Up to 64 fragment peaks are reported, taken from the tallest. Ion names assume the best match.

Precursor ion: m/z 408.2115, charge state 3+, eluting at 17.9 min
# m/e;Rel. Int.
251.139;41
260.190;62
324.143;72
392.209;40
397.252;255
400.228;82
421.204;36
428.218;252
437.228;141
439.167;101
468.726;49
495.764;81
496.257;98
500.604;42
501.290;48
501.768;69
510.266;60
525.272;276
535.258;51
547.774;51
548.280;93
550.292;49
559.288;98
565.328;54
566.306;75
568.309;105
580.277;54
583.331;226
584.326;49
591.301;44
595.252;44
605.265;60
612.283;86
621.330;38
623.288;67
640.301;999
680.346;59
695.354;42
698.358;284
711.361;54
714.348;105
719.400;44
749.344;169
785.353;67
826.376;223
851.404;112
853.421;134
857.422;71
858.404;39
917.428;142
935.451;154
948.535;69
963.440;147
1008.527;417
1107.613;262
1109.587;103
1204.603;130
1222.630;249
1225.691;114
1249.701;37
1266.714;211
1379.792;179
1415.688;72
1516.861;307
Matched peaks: 260.19 = y(2) | 324.14 = WH internal | 397.25 = y(3) | 400.23 = a(4) | 428.22 = b(4) | 437.23 = WHL internal | 439.17 = DWH internal | 495.76 = y(8)-H2O++ | 496.26 = y(8)-NH3++ | 525.27 = b(5) | 566.31 = y(4)-NH3 | 583.33 = y(4) | 584.33 = y(4) 13C | 640.30 = b(6) | 680.35 = y(5)-H2O | 698.36 = y(5) | 826.38 = b(7) | 935.45 = a(8) | 963.44 = b(8) | 1008.53 = y(8) | 1107.61 = y(9) | 1222.63 = parent
Leading candidate: DVRGPDWHLK, secure, 99%
PTMs: none
Elemental formula: C55H83N17O15
Calculated monoisotopic mass: 1221.6255 Da
Mass error: -10.4 ppm
Explained intensity: 57%
Bonds covered: 7 of 9
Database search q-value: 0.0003
Measured neutral mass: 1221.613 Da

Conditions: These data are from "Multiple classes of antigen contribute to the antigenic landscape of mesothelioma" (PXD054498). The sample originates from Homo sapiens. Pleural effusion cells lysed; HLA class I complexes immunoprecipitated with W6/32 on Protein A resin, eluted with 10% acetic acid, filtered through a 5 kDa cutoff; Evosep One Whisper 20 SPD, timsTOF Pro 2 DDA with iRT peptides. Sample conditions: material: pleural effusion cells; clinical group: epithelioid malignant pleural mesothelioma; extract: HLA class I peptides (W6/32 immunoprecipitation). Digestion enzyme: none used. Instrument: Bruker Daltonics timsTOF series.